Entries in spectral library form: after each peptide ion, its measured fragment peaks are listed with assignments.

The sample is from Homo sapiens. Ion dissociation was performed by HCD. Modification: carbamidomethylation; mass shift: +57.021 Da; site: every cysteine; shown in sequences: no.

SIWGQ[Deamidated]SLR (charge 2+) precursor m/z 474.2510
(128.107) 15
(130.066) 12
(132.081) 14
(133.086) 13
(134.994) 12
(159.092) 312 <immonium W>
(160.076) 15
(164.484) 10
(170.060) 78
(173.129) 805 <a2>
(175.119) 64 <y1>
(201.124) 94 <b2>
(227.083) 20
(232.003) 13
(241.988) 18
(255.120) 15
(288.207) 17 <y2>
(356.673) 18
(365.680) 330 <y6-NH3++>
(374.193) 21 <y6++>
(375.234) 86 <y3>
(404.049) 14
(404.850) 28
(455.957) 24
(464.958) 476
(465.954) 161
(504.279) 91 <y4>
(561.299) 460 <y5>
(616.306) 18
(730.362) 28
(747.378) 999 <y6>
(895.021) 19
Estimated probability: 0.99

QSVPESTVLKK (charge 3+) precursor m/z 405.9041
(110.072) 169
(120.081) 168
(129.066) 70
(129.103) 999 <y1-H2O>
(130.087) 346 <y1-NH3>
(136.076) 224
(147.113) 413 <y1>
(173.129) 74
(175.119) 372
(180.077) 142
(198.088) 182 <b2-H2O>
(199.109) 343 <internal-PE-CO>
(227.103) 411 <internal-PE>
(242.187) 301 <internal-LK>
(251.151) 123
(252.135) 117
(257.197) 73 <y2-H2O>
(270.146) 176
(275.209) 177 <y2>
(279.145) 194
(290.164) 149
(297.157) 632 <b3-H2O>
(314.137) 115 <internal-PES>
(315.166) 64 <b3>
(387.188) 226
(388.294) 397 <y3>
(394.207) 62 <b4-H2O>
(417.246) 115
(451.273) 545 <y8++>
(487.362) 308 <y4>
(523.253) 197 <b5-H2O>
(530.338) 133
(551.342) 63
(573.263) 228
(588.412) 131 <y5>
(591.338) 96
(622.390) 61
(675.441) 552 <y6>
(804.487) 208 <y7>
(901.541) 62 <y8>
Estimated probability: 0.99

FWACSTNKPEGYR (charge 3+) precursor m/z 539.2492
(120.081) 735 <immonium F>
(129.103) 156
(159.091) 186 <immonium W>
(167.055) 113
(168.056) 62
(175.087) 728
(175.119) 138 <y1>
(187.087) 121
(187.145) 153
(197.129) 219
(232.076) 172 <internal-AC>
(299.061) 266
(300.062) 278
(301.060) 444
(306.160) 578 <a2>
(326.172) 176
(334.155) 241 <b2>
(368.703) 198
(369.226) 200
(387.201) 136
(395.205) 120 <y3>
(417.034) 147
(418.036) 194
(424.219) 279
(526.260) 244 <y9++>
(606.278) 410 <y10++>
(621.299) 825 <y5>
(633.281) 125 <y11-NH3++>
(633.786) 130 <y11-NH3++ isotope>
(639.341) 106
(641.795) 999 <y11++>
(734.831) 235 <y12++>
(736.400) 749
(749.394) 107 <y6>
(847.430) 100
(863.439) 154 <y7>
(865.434) 194
(964.491) 98 <y8>
(1051.507) 216 <y9>
(1211.540) 105 <y10>
Estimated probability: 0.99

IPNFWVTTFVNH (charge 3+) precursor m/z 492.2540
(110.072) 461 <immonium H>
(112.112) 167
(116.053) 180
(119.049) 269
(119.086) 160
(120.081) 761 <immonium F>
(130.065) 447
(156.077) 967 <y1>
(159.092) 339 <immonium W>
(175.108) 187
(212.103) 504 <internal-PN>
(221.129) 297 <internal-TF-CO>
(225.196) 748
(235.082) 158
(249.123) 206 <internal-TF>
(252.109) 179 <y2-H2O>
(253.093) 317 <y2-NH3>
(253.191) 788
(259.132) 166
(270.120) 999 <y2>
(329.124) 201
(352.163) 166 <y3-NH3>
(359.172) 642 <internal-PNF>
(369.188) 685 <y3>
(442.551) 264
(444.261) 171 <a4>
(472.254) 341 <b4>
(516.257) 824 <y4>
(545.252) 539 <internal-PNFW>
(546.247) 212
(617.301) 578 <y5>
(618.385) 626
(630.343) 373 <a5>
(644.318) 320 <internal-PNFWV>
(658.336) 566 <b5>
(682.331) 340
(701.337) 142
(718.350) 421 <y6>
(731.461) 459
(757.400) 379 <b6>
Estimated probability: 0.99

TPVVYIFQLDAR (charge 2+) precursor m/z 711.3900
(110.072) 111
(120.082) 126 <immonium F>
(129.103) 76
(136.076) 154 <immonium Y>
(159.092) 148
(169.134) 216 <internal-PV-CO>
(171.113) 220 <a2>
(171.150) 95
(175.120) 169 <y1>
(197.130) 288 <internal-PV>
(199.109) 270 <b2>
(234.162) 65
(235.120) 115
(246.157) 834 <y2>
(260.089) 163
(280.167) 222 <b3-H2O>
(296.198) 232 <internal-PVV>
(298.178) 627 <b3>
(310.179) 56
(361.184) 69 <y3>
(369.252) 111 <a4>
(379.235) 68 <b4-H2O>
(397.245) 189 <b4>
(414.200) 91
(459.261) 108 <internal-PVVY>
(508.288) 61
(527.284) 59
(542.301) 105 <b5-H2O>
(563.266) 63
(602.328) 122 <y5>
(676.352) 58
(738.379) 72
(749.398) 536 <y6>
(823.428) 57
(862.483) 466 <y7>
(932.465) 69
(950.532) 119
(1025.546) 999 <y8>
(1124.615) 507 <y9>
(1223.684) 200 <y10>
Estimated probability: 0.90